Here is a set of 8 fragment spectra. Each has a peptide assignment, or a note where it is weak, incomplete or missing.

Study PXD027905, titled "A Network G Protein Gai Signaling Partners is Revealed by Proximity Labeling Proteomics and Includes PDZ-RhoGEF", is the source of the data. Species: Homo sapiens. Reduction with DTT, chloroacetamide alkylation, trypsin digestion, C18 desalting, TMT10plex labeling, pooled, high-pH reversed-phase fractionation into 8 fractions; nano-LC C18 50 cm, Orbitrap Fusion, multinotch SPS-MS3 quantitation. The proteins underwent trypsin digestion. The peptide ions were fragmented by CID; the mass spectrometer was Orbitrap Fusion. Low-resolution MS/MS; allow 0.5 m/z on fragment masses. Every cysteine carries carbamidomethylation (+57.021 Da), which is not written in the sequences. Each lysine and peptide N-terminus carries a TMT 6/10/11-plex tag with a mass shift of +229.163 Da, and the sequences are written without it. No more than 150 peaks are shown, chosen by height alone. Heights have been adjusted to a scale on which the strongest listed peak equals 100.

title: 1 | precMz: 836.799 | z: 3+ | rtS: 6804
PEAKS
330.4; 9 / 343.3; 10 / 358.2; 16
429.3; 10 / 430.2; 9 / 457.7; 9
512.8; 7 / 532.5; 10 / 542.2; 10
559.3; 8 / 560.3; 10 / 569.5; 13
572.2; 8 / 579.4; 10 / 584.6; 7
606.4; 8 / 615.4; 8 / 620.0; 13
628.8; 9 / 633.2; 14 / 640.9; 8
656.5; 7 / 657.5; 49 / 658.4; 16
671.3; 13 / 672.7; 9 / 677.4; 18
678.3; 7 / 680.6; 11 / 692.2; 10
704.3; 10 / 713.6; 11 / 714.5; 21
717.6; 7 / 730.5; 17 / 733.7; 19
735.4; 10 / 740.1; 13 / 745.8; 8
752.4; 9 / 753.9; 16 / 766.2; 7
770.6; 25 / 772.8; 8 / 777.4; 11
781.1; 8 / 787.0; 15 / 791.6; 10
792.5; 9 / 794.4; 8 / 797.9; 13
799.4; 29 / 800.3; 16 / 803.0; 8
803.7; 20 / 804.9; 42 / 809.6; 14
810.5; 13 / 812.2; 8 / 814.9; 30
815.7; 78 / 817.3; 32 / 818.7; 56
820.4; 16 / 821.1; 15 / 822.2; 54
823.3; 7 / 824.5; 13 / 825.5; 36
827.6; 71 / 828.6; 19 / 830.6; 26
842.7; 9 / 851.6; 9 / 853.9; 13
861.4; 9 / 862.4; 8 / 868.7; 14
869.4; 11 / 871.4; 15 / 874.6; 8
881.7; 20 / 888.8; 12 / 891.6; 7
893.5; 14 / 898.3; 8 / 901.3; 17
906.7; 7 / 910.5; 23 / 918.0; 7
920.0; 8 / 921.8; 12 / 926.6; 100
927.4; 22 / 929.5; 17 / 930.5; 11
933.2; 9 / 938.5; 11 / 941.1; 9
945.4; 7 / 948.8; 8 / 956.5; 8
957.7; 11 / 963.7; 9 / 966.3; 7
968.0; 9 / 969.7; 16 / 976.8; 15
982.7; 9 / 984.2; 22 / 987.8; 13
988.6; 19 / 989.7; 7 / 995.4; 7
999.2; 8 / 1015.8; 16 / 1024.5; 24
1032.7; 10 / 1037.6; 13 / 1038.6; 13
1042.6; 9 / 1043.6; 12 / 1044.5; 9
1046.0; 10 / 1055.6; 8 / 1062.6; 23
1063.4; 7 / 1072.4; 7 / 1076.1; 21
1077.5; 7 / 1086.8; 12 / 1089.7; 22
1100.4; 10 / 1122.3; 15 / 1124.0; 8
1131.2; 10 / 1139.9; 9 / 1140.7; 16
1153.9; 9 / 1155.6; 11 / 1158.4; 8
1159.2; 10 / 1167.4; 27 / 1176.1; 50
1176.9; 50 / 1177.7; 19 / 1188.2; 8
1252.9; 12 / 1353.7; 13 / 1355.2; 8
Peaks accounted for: y4 730.5, y7 +SGN 988.6, y8 +T 1089.7, y9 +Y 1252.9, y10 +T 1353.7, y14^2 898.3, y15^2 +G 926.6, y16^2 +N(deam) 984.2, y16^3 656.5, y18^2 +AL 1076.1, b1 +Q 358.2, b2 +A 429.3, b4 +LN(deam) 657.5, b5 +G 714.5, b6 +L 827.6, b8 +SQ 1042.6, b13^2 804.9, y2 or y12^3 532.5, b4 isotope 658.4, b6 isotope 828.6, y7 isotope 989.7
What it could be:
- QALN(deam)GLSQLTYTSGNPTKR [confident]
Share of listed intensity explained: 22%
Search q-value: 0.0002
Protein: Uveal autoantigen with coiled-coil domains and ankyrin repeats (UACA, Q9BZF9)
Organism: Homo sapiens
Observed mass: 2507.375 Da
Stretches of unproven order: S7-Q8, G14-N15, P16-R19

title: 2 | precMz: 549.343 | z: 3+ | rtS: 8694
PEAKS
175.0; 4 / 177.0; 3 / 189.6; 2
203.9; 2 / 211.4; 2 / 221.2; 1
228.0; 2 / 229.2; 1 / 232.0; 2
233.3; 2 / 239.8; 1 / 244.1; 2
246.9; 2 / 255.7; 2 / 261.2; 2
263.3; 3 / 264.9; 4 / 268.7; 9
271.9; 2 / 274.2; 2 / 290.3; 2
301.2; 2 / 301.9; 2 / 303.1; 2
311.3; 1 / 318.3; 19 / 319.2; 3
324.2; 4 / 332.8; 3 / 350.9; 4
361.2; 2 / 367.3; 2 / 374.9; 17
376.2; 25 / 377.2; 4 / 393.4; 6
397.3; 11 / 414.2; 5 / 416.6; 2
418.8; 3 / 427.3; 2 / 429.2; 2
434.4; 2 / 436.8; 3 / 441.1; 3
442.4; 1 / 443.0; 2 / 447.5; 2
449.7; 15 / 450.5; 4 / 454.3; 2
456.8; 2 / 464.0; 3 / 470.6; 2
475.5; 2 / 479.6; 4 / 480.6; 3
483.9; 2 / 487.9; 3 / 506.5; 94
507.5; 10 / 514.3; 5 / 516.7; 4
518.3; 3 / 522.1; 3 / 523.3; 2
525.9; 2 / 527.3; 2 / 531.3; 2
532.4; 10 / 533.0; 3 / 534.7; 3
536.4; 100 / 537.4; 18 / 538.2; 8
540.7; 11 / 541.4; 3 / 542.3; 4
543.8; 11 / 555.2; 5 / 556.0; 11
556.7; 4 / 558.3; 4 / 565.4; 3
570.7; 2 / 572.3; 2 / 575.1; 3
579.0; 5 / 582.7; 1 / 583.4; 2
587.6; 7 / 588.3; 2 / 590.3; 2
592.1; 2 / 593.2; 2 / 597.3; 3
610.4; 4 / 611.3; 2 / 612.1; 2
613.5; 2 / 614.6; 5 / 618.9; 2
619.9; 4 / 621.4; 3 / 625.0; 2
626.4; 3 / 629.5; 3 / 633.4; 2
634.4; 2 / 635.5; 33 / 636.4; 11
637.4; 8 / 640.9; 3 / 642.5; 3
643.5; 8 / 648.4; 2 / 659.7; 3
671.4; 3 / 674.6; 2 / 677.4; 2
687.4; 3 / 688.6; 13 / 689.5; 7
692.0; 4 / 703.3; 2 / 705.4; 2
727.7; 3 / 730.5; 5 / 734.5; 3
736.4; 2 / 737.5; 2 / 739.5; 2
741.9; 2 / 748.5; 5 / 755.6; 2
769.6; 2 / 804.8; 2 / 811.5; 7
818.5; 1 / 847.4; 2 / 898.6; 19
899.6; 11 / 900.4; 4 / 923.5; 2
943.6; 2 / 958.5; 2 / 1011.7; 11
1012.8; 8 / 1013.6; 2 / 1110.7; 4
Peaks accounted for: y1 +K 376.2, y2 +C 536.4, y2^2 268.7, y3 +V 635.5, y3^2 318.3, y4 +L 748.5, y4^2 374.9, b1 +M 361.2, b4 +LTL 688.6, b6 +PI 898.6, b6^2 449.7, b7 +L 1011.7, b7^2 506.5, b8 +V 1110.7, b8^2 556.0, y1 isotope 377.2, y2 isotope 537.4, y3 isotope 636.4, b4 isotope 689.5, b6 isotope 899.6, b7 isotope 1012.8
What it could be:
- MLTLPILVCK [confident]
Share of listed intensity explained: 52%
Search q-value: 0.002
Protein: Retinoic acid-induced protein 3 (GPRC5A, Q8NFJ5)
Organism: Homo sapiens
Observed mass: 1645.007 Da
Stretches of unproven order: L2-L4, P5-I6

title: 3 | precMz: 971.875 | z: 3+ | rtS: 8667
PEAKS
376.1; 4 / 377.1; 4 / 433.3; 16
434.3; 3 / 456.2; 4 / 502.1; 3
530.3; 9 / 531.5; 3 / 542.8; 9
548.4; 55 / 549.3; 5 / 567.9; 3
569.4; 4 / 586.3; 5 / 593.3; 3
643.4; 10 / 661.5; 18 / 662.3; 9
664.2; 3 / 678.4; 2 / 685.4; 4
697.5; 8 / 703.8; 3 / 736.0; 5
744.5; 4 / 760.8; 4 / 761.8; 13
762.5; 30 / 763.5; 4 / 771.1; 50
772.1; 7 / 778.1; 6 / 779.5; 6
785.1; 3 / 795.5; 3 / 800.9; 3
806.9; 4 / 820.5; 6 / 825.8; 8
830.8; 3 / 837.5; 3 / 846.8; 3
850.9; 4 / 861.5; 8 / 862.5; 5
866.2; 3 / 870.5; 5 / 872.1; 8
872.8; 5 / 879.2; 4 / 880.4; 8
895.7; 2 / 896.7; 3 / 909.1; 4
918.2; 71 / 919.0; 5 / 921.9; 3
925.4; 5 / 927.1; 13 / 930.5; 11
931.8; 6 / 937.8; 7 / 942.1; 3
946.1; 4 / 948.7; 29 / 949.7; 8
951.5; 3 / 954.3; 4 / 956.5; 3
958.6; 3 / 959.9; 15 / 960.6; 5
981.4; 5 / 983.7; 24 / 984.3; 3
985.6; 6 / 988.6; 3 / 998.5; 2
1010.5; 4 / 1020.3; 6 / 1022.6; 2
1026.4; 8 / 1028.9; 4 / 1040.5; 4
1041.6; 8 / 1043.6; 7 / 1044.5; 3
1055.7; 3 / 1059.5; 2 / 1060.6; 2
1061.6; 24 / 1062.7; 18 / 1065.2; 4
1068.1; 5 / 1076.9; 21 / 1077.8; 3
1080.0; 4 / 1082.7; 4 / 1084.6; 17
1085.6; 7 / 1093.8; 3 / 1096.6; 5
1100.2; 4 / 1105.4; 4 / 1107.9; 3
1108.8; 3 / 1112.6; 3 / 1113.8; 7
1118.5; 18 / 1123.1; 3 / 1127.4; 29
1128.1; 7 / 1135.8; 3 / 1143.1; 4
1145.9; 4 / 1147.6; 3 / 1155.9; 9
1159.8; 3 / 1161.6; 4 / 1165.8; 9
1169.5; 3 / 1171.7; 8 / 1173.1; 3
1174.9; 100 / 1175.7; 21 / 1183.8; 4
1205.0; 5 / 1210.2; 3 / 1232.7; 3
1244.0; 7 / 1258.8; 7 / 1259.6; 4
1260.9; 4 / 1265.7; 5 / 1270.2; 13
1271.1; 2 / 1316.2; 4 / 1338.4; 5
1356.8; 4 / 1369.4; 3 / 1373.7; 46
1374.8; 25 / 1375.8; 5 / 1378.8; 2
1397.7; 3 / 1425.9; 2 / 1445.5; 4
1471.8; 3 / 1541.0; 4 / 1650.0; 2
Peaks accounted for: y2 +GK 433.3, y3 +N(deam) 548.4, y4 +L 661.5, y5 +T 762.5, y6 +W 948.7, y7 +I 1061.6, y12 1541.0, y12^2 771.1, y14^2 +SD 872.1, b3 +LLL 569.4, b4 +Q 697.5, b6 +CQ 985.6, b7 +V 1084.6, b8 +S 1171.7, b10 +SD 1373.7, b15^2 927.1, b16^2 +I 983.7, b17^2 +W 1076.9, b18^2 +T 1127.4, b21^2 +LN(deam)G 1270.2, y3-H2O 530.3, y4-H2O 643.4, y5-H2O 744.5, y6-H2O 930.5, y7-H2O 1043.6, b10-NH3 1356.8, b14-H2O^2 861.5, b15-H2O^2 918.2, y8 or b19-H2O^2 1174.9, y2 isotope 434.3, y3-H2O isotope 531.5, y3 isotope 549.3, y4 isotope 662.3, y5 isotope 763.5, y6 isotope 949.7, y7-H2O isotope 1044.5, y7 isotope 1062.7, b7 isotope 1085.6, b10 isotope 1374.8
What it could be:
- LLLQCQVSSDPPATIIWTLN(deam)GK [confident]
Share of listed intensity explained: 59%
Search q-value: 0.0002
Protein: Myosin light chain kinase, smooth muscle (MYLK, Q15746)
Organism: Homo sapiens
Observed mass: 2912.603 Da
Stretches of unproven order: L1-L3, C5-Q6, S9-D10, P11-I15

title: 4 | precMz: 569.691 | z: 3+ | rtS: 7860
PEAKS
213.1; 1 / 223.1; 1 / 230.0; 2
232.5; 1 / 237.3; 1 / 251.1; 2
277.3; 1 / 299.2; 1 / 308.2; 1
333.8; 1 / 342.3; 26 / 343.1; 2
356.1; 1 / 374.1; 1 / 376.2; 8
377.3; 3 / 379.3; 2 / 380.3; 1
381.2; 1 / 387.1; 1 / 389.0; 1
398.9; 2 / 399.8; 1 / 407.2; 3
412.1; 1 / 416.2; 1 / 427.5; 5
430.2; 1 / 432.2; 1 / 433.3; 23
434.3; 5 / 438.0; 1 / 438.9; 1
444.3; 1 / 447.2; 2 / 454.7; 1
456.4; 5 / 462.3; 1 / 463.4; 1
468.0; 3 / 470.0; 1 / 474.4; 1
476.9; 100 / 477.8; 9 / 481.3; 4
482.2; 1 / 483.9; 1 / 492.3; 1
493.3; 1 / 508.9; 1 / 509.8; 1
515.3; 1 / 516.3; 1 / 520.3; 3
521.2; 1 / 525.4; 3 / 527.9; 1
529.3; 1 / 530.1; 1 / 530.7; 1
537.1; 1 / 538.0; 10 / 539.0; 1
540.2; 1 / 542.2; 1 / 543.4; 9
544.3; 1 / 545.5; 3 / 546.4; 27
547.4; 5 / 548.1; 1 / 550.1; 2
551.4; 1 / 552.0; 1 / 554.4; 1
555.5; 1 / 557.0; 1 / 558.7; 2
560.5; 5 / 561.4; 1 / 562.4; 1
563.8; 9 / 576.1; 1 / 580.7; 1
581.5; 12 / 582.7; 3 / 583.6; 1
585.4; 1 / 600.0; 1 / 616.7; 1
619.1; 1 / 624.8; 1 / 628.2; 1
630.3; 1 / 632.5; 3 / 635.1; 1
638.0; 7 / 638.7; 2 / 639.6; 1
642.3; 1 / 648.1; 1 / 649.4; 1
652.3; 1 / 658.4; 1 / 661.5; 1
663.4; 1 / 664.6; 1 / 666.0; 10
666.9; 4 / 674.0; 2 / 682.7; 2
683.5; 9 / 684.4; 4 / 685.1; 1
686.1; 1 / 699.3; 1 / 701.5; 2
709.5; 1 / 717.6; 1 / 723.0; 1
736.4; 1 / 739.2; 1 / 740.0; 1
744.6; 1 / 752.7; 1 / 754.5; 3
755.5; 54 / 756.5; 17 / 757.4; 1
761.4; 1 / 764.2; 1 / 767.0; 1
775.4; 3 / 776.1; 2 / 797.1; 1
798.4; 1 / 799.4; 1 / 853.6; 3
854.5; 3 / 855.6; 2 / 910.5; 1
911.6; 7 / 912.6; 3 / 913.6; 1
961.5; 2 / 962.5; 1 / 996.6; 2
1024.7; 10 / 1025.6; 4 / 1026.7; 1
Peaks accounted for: none made
What it could be: unidentified
Observed mass: 1706.051 Da

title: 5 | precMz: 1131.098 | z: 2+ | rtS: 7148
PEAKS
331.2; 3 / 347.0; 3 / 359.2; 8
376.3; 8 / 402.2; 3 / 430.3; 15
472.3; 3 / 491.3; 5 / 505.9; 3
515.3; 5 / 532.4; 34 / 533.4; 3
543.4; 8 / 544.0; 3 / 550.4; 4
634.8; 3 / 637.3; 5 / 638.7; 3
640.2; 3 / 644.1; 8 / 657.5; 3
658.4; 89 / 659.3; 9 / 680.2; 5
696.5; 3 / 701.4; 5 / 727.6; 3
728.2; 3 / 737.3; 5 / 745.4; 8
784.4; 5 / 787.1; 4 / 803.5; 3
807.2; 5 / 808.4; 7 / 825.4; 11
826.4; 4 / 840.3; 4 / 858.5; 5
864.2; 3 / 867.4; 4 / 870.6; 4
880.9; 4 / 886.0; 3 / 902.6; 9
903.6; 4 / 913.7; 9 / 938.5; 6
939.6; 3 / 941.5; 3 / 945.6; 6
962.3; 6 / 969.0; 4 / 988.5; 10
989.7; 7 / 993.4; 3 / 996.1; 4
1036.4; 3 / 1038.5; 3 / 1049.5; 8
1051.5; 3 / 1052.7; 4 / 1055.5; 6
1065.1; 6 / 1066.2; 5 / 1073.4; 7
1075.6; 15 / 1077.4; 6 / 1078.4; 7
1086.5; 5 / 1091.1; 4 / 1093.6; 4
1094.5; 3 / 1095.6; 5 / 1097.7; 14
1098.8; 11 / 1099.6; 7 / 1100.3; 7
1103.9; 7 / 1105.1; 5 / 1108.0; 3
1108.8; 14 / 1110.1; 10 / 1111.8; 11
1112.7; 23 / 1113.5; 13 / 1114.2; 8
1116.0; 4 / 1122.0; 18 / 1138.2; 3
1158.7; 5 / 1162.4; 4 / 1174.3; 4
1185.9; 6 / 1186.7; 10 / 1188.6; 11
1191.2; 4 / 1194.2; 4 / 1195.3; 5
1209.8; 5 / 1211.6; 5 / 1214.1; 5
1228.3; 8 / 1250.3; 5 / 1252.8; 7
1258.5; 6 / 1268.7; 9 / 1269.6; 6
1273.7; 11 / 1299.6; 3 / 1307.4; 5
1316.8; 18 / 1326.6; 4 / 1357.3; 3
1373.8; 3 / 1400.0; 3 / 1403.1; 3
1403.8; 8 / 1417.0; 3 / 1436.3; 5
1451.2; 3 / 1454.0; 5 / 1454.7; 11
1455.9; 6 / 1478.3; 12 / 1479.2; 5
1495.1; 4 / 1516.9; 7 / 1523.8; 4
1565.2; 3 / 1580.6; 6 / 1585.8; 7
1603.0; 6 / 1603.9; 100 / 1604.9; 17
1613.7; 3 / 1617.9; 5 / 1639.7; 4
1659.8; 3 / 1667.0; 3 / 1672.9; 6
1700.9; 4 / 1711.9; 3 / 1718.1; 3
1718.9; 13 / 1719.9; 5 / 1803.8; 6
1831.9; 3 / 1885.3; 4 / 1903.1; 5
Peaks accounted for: y1 +K 376.3, y3 +SS 550.4, y6 +STS 825.4, y7 +Y 988.5, y8 +S 1075.6, y9 +L 1188.6, y10 +Q 1316.8, y11 +S 1403.8, y12 +L 1516.9, y13 +S 1603.9, y14 +N(deam) 1718.9, y15 +L 1831.9, y16 +A 1903.1, b1 +E 359.2, b2 +A 430.3, b3 +L 543.4, b4 +N(deam) 658.4, b5 +S 745.4, b6 +L 858.5, b7 +S 945.6, b9 +QL 1186.7, b10 +S 1273.7, b12 +YS 1523.8, b14 +TS 1711.9, y3-H2O 532.4, y13-H2O 1585.8, y14-H2O 1700.9, a1 331.2, parent-H2O^2 1122.0, b4 isotope 659.3, y6 isotope 826.4, y7 isotope 989.7, y13 isotope 1604.9, y14 isotope 1719.9
What it could be:
- EALN(deam)SLSQLSYSTSSSK [confident]
Share of listed intensity explained: 45%
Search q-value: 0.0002
Protein: Ankycorbin (RAI14, Q9P0K7)
Organism: Homo sapiens
Observed mass: 2260.181 Da
Stretches of unproven order: T13-S14

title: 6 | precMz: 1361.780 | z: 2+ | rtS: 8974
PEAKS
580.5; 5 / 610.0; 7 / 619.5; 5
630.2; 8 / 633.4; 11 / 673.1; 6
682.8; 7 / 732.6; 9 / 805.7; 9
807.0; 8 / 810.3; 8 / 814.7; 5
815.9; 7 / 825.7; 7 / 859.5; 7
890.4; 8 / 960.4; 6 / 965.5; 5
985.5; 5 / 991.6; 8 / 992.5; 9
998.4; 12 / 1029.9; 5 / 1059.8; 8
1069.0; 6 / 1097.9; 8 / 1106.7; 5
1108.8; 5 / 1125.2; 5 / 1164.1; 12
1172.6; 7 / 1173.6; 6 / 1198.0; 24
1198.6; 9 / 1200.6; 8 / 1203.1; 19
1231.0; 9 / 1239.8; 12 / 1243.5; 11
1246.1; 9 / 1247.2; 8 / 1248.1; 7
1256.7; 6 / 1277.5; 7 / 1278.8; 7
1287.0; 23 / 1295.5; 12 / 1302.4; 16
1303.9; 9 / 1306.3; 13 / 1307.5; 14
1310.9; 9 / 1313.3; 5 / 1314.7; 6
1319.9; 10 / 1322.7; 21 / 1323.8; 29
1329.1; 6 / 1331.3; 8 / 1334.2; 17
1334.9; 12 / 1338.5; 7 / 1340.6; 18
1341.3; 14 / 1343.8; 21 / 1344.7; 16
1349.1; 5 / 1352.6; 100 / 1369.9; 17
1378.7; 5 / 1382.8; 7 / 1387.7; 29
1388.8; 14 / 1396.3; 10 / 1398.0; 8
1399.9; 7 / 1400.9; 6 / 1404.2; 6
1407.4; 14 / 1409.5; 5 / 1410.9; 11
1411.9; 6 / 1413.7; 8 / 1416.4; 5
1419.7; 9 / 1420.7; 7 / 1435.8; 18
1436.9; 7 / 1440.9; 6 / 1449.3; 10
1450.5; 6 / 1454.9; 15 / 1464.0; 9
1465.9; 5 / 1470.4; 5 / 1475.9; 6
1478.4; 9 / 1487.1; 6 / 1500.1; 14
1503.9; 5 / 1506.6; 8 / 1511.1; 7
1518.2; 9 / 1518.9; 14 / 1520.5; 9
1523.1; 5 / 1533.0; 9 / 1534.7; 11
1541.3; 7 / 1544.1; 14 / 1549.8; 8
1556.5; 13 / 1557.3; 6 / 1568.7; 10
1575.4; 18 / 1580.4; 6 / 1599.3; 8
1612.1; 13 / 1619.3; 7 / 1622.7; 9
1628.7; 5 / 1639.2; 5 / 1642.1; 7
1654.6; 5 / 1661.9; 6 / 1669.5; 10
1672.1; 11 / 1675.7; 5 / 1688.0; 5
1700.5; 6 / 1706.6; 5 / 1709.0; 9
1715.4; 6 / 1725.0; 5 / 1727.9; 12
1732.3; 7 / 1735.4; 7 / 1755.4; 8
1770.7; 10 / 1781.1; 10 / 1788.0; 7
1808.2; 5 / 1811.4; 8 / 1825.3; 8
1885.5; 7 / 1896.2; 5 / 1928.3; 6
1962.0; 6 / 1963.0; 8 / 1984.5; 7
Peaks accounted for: y3 +GFK 580.5, y7 998.4, y10 +PQV 1322.7, y11 +L 1435.8, y12 +N 1549.8, b4 732.6, b8 1172.6, b10 +NL 1399.9, b10-NH3 1382.8, parent-H2O^2 1352.6, b8 isotope 1173.6, b10 isotope 1400.9, y11 isotope 1436.9
What it could be:
- QIFNVNNLNLPQVALSFGFK via the M+1 peak [leaning]
Observed mass: 2721.545 Da (M+1 peak)

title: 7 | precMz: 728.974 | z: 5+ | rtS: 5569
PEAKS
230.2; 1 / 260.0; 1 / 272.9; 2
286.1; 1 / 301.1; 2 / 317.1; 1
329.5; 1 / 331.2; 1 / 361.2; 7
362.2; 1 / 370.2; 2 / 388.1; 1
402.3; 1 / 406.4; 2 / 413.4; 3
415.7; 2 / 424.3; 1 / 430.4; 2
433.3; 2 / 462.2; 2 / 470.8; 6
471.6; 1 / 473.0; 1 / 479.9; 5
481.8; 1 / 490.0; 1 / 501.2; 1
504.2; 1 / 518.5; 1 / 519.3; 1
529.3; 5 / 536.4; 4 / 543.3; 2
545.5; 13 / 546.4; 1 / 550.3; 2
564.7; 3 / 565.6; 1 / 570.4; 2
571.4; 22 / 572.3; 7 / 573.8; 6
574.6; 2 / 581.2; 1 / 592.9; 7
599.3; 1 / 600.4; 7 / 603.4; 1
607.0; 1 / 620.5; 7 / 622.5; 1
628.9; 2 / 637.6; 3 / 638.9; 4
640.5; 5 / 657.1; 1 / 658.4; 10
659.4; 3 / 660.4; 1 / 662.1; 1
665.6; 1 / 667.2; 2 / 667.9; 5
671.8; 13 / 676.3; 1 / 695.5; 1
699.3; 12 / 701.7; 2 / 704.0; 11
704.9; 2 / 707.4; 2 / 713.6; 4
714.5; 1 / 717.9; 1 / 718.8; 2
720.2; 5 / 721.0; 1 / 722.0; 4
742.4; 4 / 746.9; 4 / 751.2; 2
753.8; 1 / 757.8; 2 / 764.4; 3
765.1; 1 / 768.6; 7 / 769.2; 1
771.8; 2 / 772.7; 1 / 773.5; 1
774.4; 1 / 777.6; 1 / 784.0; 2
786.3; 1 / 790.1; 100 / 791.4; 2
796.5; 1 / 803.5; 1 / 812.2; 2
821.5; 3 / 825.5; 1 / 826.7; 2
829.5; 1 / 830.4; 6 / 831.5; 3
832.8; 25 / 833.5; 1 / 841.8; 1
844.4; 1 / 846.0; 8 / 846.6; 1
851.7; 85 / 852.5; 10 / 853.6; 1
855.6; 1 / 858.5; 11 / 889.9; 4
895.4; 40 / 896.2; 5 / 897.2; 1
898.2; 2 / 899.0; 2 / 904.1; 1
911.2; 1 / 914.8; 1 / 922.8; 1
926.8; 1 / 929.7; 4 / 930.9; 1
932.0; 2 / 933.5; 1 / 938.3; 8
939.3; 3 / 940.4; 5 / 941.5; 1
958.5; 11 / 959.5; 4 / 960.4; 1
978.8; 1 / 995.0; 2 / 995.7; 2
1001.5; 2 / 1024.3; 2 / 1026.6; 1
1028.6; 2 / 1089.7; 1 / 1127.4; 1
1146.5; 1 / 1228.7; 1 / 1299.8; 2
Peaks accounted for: y21^3 790.1, y22^3 +Q 832.8, y23^3 +G 851.7, y24^3 +M 895.4, b1 +M 361.2, b3 +PL 571.4, b4 +S 658.4, b6 +N(deam)G 830.4, b7 +Q 958.5, b8^2 +M 545.5, b4-H2O 640.5, b7-H2O 940.4, b1 isotope 362.2, b3 isotope 572.3, b4 isotope 659.4, b6 isotope 831.5, b7-H2O isotope 941.5, b7 isotope 959.5
What it could be:
- MPLSN(deam)GQMGQPLRPQANYSQIHHPPQASVAR [fairly confident]
Share of listed intensity explained: 52%
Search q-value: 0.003
Protein: Erbin (ERBIN, Q96RT1)
Organism: Homo sapiens
Observed mass: 3639.834 Da
Stretches of unproven order: P2-L3, N5-G6, P11-R31

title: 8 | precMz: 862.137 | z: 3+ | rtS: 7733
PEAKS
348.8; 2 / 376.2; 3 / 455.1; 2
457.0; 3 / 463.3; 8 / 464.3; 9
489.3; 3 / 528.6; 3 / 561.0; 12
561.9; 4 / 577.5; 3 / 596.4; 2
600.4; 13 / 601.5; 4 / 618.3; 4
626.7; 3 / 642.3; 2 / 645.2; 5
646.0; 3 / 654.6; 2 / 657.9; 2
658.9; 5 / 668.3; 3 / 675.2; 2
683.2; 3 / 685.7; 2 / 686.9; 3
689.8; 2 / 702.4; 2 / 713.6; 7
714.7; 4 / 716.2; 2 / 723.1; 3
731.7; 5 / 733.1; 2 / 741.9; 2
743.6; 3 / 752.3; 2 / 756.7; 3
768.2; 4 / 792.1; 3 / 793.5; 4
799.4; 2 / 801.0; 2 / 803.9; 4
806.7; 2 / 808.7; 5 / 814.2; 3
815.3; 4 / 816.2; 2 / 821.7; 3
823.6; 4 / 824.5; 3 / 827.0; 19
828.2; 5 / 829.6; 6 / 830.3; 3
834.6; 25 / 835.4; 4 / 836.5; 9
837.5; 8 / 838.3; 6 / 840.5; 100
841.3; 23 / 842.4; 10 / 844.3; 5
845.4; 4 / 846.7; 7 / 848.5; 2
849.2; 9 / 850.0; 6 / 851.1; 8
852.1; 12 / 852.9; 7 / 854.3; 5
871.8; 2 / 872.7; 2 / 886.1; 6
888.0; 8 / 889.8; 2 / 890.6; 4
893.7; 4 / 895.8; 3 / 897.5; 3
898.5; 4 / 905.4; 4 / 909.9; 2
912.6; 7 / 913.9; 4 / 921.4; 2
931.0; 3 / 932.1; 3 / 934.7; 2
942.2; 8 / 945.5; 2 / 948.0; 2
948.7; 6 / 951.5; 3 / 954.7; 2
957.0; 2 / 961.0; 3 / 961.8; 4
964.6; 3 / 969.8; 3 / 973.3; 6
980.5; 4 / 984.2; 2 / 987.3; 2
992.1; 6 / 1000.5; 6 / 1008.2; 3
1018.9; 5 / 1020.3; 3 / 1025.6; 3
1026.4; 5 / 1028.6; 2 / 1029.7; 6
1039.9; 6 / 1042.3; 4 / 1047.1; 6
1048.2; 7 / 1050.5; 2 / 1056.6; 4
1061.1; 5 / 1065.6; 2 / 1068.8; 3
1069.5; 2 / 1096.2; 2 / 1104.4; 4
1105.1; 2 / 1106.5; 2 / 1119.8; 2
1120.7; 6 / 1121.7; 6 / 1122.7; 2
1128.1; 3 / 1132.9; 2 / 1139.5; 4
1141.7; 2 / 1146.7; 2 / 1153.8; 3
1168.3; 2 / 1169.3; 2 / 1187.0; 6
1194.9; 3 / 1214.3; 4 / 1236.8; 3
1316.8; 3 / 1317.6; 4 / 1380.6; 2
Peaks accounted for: y2 +SK 463.3, y3 +H 600.4, y6 +AQL 912.6, y8 +QL 1153.8, b2 +VC 489.3, b9 1317.6, b12^2 +LQL 836.5, y3 isotope 601.5
What it could be:
- VCPLCN(deam)M(ox)PVLQLAQLHSK via the M+1 peak [leaning]
- VCPLCNM(ox)PVLQ(deam)LAQLHSK via the M+1 peak [doubtful]
Protein: RING finger protein 24 (RNF24, Q9Y225)
Organism: Homo sapiens
Observed mass: 2583.389 Da (M+1 peak)